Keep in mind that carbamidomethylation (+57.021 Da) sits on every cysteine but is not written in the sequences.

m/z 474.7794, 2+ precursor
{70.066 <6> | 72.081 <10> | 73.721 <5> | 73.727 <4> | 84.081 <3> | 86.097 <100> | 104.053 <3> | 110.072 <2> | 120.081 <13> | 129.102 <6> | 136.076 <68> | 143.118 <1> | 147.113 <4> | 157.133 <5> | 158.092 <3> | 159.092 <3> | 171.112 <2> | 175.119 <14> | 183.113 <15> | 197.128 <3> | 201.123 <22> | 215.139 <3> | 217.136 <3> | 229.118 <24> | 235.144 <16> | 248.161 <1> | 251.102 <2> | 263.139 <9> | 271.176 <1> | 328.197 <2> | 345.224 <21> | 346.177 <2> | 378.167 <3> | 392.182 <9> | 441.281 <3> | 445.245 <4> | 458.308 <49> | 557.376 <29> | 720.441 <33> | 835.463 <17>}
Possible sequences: {"LDYVLGLR": 0.99}
Modified residues: none
Molecular formula: C44H73N11O12
Calculated monoisotopic mass: 947.5440 Da
Mass error: +0.2 ppm
Matched intensity: 83%
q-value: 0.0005
Protein match: Small ribosomal subunit protein uS4 (NEMVEDRAFT_v1g237468, A7SS49)
Protein positions: 91-98
Species: Nematostella vectensis
Ions assigned:
{70.066 <6> = ? | 72.081 <10> = imm V | 73.721 <5> = ? | 73.727 <4> = ? | 84.081 <3> = ? | 86.097 <100> = imm L/I | 104.053 <3> = ? | 110.072 <2> = ? | 120.081 <13> = ? | 129.102 <6> = ? | 136.076 <68> = imm Y | 143.118 <1> = int. LG-CO | 147.113 <4> = ? | 157.133 <5> = ? | 158.092 <3> = y1-NH3 | 159.092 <3> = ? | 171.112 <2> = int. LG | 175.119 <14> = y1 | 183.113 <15> = ? | 197.128 <3> = ? | 201.123 <22> = a2 | 215.139 <3> = ? | 217.136 <3> = ? | 229.118 <24> = b2 | 235.144 <16> = int. YV-CO | 248.161 <1> = ? | 251.102 <2> = ? | 263.139 <9> = int. YV | 271.176 <1> = y2-NH3 | 328.197 <2> = y3-NH3 | 345.224 <21> = y3 | 346.177 <2> = ? | 378.167 <3> = int. DYV | 392.182 <9> = b3 | 441.281 <3> = y4-NH3 | 445.245 <4> = ? | 458.308 <49> = y4 | 557.376 <29> = y5 | 720.441 <33> = y6 | 835.463 <17> = y7}

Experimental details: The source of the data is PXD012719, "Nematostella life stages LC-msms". The sample analysed here came from Nematostella vectensis. Proteins were proteolysed with trypsin. The data come from Q Exactive. Fragments with a clear isotope pattern were recalculated as singly charged ions.